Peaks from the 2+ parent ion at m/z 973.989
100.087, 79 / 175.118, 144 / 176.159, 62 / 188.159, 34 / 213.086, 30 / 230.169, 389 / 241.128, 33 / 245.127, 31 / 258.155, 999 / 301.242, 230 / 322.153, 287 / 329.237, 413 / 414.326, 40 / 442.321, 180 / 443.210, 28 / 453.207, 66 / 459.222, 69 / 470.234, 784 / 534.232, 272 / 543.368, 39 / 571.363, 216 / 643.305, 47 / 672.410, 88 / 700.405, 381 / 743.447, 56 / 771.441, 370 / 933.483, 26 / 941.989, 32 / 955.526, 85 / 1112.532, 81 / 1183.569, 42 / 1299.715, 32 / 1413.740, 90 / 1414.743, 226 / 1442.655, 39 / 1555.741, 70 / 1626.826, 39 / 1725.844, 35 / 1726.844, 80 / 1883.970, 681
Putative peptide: [TMT6plex]-VIEEAPSPFVDPDM[Oxidation]R
Confidence: very high
Molecular formula: C83[13C]4H136N19[15N]O28S
Calculated monoisotopic mass: 1945.9658 Da
Explained intensity: 77%
Bond coverage: 9 of 14
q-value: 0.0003
Protein: Propionyl-CoA carboxylase alpha chain, mitochondrial (NEMVEDRAFT_v1g171935, A7SLP5)
Protein's organism: Nematostella vectensis
Observed mass: 1945.963 Da
Order not fixed by the main ion series: P6-S7, P8-D11, P12-D13
Marked peaks:
* 175.118 = y1
* 322.153 = y2
* 534.232 = y4
* 329.237 = b1
* 442.321 = b2
* 571.363 = b3
* 700.405 = b4
* 771.441 = b5
* 955.526 = b7
* 1413.740 = b11
* 258.155 = y2-CH4SO
* 470.234 = y4-CH4SO
* 1112.532 = y10-CH4SO
* 1183.569 = y11-CH4SO
* 301.242 = a1
* 414.326 = a2
* 543.368 = a3
* 672.410 = a4
* 743.447 = a5
* 941.989 = precursor-CH4SO++
* 443.210 = internal IEEA
* 459.222 = internal PFVD
* 643.305 = internal PSPFVD
* 230.169 = whole tag

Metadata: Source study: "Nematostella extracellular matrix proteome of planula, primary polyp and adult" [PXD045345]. The analysed material came from Nematostella vectensis. The sample: material: decellularized mesoglea (extracellular matrix). The proteins had been digested by trypsin. The instrument was Q Exactive.